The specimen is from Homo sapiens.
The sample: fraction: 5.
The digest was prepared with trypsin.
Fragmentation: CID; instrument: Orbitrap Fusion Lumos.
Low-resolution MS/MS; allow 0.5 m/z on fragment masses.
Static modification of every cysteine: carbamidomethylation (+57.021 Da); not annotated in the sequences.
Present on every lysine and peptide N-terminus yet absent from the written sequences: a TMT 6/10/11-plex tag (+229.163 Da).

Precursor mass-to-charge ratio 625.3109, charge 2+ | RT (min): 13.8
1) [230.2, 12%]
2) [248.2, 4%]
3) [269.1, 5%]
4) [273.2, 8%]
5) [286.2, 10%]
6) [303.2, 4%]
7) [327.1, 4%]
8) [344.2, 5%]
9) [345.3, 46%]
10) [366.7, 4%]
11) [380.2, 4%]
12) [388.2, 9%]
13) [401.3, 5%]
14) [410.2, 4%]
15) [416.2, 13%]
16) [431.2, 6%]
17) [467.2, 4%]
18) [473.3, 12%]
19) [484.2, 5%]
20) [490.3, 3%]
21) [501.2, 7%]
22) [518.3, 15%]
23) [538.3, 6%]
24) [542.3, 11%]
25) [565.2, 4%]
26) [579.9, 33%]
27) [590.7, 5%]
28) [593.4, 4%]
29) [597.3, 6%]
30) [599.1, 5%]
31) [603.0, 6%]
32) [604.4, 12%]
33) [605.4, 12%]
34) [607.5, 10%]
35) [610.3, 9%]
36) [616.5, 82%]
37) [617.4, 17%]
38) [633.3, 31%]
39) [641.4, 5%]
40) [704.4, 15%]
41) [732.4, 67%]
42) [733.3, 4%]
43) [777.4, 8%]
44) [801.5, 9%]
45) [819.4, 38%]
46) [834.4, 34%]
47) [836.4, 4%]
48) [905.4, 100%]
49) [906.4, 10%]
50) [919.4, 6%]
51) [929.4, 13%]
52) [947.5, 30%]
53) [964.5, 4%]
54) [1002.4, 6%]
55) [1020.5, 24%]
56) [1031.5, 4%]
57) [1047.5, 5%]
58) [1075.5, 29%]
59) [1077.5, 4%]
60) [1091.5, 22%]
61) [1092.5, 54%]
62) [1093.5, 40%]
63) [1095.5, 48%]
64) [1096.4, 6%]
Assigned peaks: {"y2 +QR": 303.2, "y3 +Q": 431.2, "y4 +S": 518.3, "y6 +CV": 777.4, "y7 +G": 834.4, "y8 +A": 905.4, "b1 +D": 345.3, "b2 +A": 416.2, "b3 +G": 473.3, "b4 +C": 633.3, "b5 +V": 732.4, "b6 +S": 819.4, "b7 +Q": 947.5, "b8 +Q": 1075.5, "y2-NH3": 286.2, "y4-NH3": 501.2, "b6-H2O": 801.5, "b7-H2O": 929.4, "a2": 388.2, "a5": 704.4, "a7": 919.4, "a8": 1047.5, "parent-H2O++": 616.5, "b5 M+1": 733.3, "y8 M+1": 906.4}
Putative IDs:
- DAGCVSQQR [high, 99%]
Mods: only the fixed ones
Calculated monoisotopic mass: 1248.6084 Da
Mass error: -0.9 ppm
Explained intensity: 58%
Backbone bonds with an ion: 8 of 8
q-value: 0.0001
Protein match: 5-taurinomethyluridine-[tRNA] synthase subunit MTO1, mitochondrial (MTO1, Q9Y2Z2)
Protein positions: 517-525
Organism: Homo sapiens
Residues whose order the peaks leave open: none